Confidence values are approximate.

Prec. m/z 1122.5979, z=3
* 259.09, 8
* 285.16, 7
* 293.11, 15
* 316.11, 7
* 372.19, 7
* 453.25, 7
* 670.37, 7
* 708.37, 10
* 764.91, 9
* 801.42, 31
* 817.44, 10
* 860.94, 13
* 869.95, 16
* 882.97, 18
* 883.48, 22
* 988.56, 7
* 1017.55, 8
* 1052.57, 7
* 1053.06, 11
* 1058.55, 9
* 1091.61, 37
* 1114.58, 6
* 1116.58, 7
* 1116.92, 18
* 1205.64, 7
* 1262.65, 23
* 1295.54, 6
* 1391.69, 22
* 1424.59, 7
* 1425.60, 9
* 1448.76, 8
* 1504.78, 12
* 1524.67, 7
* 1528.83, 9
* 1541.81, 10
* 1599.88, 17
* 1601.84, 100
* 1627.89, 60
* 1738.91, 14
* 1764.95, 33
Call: (cam)-LNSVQSSERPLFLVHPIEGSTTVFHSLASR (0.35)
Neutral mass: 3364.772 Da
Interpreted peaks:
1601.84 y15+
1627.89 b14+
1764.95 b15+
801.42 y15++
1262.65 y12+
1391.69 y13+
883.48 b15++ isotope
882.97 b15++
1116.92 parent-NH3+++
869.95 y16++
1738.91 y16+
860.94 y16-H2O++
1504.78 y14+
708.37 b12++
817.44 y7+
764.91 b13++
1528.83 b13+
1017.55 y9+
285.16 b2+
1052.57 b18++
1205.64 y11+
670.37 y6+
372.19 b3+
1116.58 parent-H2O+++
453.25 b4-H2O+

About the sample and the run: Biological source: Homo sapiens. Experimental condition: material: cells; extract: anti-Flag immunoprecipitation. The protein sample was treated with trypsin for digestion. Measured on Q Exactive HF (HCD).